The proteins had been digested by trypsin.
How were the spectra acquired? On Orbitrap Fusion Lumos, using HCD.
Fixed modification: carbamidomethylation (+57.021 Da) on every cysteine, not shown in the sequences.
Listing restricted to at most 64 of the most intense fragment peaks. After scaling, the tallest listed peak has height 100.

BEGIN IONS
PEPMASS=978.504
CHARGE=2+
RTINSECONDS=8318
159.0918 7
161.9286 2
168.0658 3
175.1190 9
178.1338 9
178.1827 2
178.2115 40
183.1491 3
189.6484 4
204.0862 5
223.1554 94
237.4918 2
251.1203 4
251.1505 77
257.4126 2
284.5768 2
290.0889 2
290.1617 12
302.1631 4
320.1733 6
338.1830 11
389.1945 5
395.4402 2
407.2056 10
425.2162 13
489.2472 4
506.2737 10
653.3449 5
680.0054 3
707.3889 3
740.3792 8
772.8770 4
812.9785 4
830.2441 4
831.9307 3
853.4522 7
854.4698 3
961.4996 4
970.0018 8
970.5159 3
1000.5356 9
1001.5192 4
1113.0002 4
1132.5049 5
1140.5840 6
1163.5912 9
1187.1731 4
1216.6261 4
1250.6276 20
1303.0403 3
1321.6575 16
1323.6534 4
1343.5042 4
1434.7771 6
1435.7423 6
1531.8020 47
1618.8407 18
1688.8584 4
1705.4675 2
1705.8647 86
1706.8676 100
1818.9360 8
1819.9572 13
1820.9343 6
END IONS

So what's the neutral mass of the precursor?
From (m/z − 1.00728) × 2 we get 1954.993 Da.

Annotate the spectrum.
ion	m/z
y1 +R	175.12
y4 +PYA	506.27
y5 +F	653.34
y6 +S	740.38
y7 +L	853.45
y8 +F	1000.54
y9 +Y	1163.59
y10 +S	1250.63
y11 +A	1321.66
y13 +PL	1531.80
y14 +S	1618.84
y15 +S	1705.86
y16 +I	1818.94
b2 +HI	251.15
b3 +S	338.18
b4 +S	425.22
b11	1216.63
y4-17	489.25
y15-17	1688.86
b3-18	320.17
b4-18	407.21
a2	223.16
precursor-17(2+)	970.00
y15 isotope	1706.87

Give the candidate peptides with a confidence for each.
HISSPLASYFLSFPYAR, 99%

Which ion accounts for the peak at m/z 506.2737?
The peak at m/z 506.2737 is y4: the last 4 residues (PYAR), charge 1+.

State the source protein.
Phosphatidylinositol-glycan-specific phospholipase D (EGK_21153, G8F1B1), residues 374 to 390; it is shared, with other genes numbering 1.